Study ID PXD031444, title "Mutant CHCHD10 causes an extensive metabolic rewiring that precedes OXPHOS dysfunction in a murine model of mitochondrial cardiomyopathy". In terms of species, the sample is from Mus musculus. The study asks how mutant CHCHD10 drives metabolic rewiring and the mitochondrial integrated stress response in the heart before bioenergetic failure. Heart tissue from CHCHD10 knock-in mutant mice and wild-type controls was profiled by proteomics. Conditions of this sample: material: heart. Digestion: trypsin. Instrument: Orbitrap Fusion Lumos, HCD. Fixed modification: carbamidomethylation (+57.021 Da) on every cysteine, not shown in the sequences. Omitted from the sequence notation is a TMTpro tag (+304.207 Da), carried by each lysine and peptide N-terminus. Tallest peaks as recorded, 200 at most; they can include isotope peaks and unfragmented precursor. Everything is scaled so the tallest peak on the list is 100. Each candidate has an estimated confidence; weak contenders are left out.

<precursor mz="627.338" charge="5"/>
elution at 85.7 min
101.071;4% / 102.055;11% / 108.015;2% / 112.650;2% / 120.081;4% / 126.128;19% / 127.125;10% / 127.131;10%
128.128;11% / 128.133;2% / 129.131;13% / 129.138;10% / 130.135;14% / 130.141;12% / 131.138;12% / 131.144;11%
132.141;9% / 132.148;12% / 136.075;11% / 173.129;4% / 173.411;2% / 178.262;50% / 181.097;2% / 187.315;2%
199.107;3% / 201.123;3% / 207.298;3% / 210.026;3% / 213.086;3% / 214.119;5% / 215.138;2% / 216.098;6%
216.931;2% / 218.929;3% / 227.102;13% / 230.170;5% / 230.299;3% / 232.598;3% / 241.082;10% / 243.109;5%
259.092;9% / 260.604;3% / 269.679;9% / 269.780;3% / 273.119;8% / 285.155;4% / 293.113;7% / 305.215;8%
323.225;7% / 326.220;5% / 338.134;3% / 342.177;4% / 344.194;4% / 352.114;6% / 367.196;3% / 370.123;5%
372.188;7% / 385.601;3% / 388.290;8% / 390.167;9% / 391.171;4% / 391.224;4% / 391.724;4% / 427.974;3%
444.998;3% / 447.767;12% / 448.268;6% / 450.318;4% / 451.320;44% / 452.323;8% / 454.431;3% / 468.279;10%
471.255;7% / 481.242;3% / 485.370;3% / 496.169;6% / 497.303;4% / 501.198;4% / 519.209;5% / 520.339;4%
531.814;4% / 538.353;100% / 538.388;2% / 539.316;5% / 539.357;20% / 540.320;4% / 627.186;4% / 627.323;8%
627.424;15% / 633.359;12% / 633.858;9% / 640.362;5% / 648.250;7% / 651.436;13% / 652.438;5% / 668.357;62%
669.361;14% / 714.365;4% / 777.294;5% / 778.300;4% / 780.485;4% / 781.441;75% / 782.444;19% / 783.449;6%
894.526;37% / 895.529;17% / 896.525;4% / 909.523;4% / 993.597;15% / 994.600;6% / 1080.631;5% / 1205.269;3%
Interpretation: YAELLVSQGVVNQPEYEEEISK, confident, 99%
Modifications: only the fixed ones
Calculated monoisotopic mass: 3131.6524 Da
Intensity explained: 75%
Bonds covered: 13 of 21
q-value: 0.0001
Measured neutral mass: 3131.654 Da
Annotation: 451.320 -> y1 +K, 538.353 -> y2 +S, 269.679 -> y2^2, 651.436 -> y3 +I, 326.220 -> y3^2, 780.485 -> y4 +E, 909.523 -> y5 +E, 714.365 -> y9^2, 468.279 -> b1 +Y, 539.316 -> b2 +A, 668.357 -> b3 +E, 781.441 -> b4 +L, 894.526 -> b5 +L, 993.597 -> b6 +V, 1080.631 -> b7 +S, 520.339 -> y2-H2O, 640.362 -> a3, 173.129 -> internal IS-CO, 199.107 -> internal PE-CO, 201.123 -> internal IS, 214.119 -> internal VN, 216.098 -> internal SQ, 227.102 -> internal PE, 241.082 -> internal EE-H2O, 243.109 -> internal NQ, 259.092 -> internal EE, 273.119 -> internal SQG, 285.155 -> internal QGV, 293.113 -> internal EY, 342.177 -> internal VNQ, 372.188 -> internal VSQG, 390.167 -> internal PEY, 519.209 -> internal PEYE, 648.250 -> internal PEYEE, 777.294 -> internal PEYEEE, 101.071 -> imm Q, 102.055 -> imm E, 136.075 -> imm Y, 305.215 -> whole tag, 126.128 -> reporter ion, 127.125 -> reporter ion, 127.131 -> reporter ion, 128.128 -> reporter ion, 128.133 -> reporter ion, 129.131 -> reporter ion, 129.138 -> reporter ion, 130.135 -> reporter ion, 130.141 -> reporter ion, 131.138 -> reporter ion, 131.144 -> reporter ion, 132.141 -> reporter ion, 132.148 -> reporter ion, 391.171 -> internal PEY iso1, 452.323 -> y1 iso1, 539.357 -> y2 iso1, 652.438 -> y3 iso1, 669.361 -> b3 iso1, 778.300 -> internal PEYEEE iso1, 782.444 -> b4 iso1, 783.449 -> b4 iso2, 895.529 -> b5 iso1, 896.525 -> b5 iso2, 994.600 -> b6 iso1